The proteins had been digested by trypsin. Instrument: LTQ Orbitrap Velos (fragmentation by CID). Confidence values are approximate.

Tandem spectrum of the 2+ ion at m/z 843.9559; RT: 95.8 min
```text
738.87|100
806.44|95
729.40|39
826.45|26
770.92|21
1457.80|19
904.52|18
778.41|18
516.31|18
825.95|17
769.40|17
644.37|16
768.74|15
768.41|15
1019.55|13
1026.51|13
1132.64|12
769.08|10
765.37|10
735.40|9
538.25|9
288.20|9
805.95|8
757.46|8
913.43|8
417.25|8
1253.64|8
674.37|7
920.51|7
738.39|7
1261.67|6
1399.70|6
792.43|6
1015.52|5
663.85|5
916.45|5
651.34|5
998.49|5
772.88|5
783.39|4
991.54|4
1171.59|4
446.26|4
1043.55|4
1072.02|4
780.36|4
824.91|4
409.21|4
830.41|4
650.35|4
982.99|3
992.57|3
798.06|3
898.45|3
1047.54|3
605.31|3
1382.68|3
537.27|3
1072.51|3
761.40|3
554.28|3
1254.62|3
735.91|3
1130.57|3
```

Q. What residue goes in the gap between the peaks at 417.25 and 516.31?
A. The gap comes to 99.06. The residue that fits is valine (V), residue mass 99.07.

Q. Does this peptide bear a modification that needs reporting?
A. No, nothing to report.

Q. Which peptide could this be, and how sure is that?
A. QTPVELDFLQVERL (confidence 99%)

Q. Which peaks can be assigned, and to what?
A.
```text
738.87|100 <?>
806.44|95 <?>
729.40|39 <y12++>
826.45|26 <?>
770.92|21 <y13-H2O++>
1457.80|19 <y12>
904.52|18 <y7>
778.41|18 <b13++>
516.31|18 <y4>
825.95|17 <?>
769.40|17 <b13-H2O++>
644.37|16 <y5>
768.74|15 <?>
768.41|15 <?>
1019.55|13 <y8>
1026.51|13 <b9-NH3>
1132.64|12 <y9>
769.08|10 <?>
765.37|10 <b7-H2O>
735.40|9 <?>
538.25|9 <b5-NH3>
288.20|9 <y2>
805.95|8 <?>
757.46|8 <y6>
913.43|8 <b8-NH3>
417.25|8 <y3>
1253.64|8 <b11-NH3>
674.37|7 <?>
920.51|7 <?>
738.39|7 <?>
1261.67|6 <y10>
1399.70|6 <b12>
792.43|6 <?>
1015.52|5 <?>
663.85|5 <?>
916.45|5 <?>
651.34|5 <b6-NH3>
998.49|5 <?>
772.88|5 <?>
783.39|4 <b7>
991.54|4 <?>
1171.59|4 <b10>
446.26|4 <?>
1043.55|4 <b9>
1072.02|4 <?>
780.36|4 <?>
824.91|4 <?>
409.21|4 <b4-NH3>
830.41|4 <?>
650.35|4 <b6-H2O>
982.99|3 <?>
992.57|3 <?>
798.06|3 <?>
898.45|3 <?>
1047.54|3 <?>
605.31|3 <?>
1382.68|3 <b12-NH3>
537.27|3 <b5-H2O>
1072.51|3 <?>
761.40|3 <?>
554.28|3 <PVELD internal>
1254.62|3 <?>
735.91|3 <?>
1130.57|3 <?>
```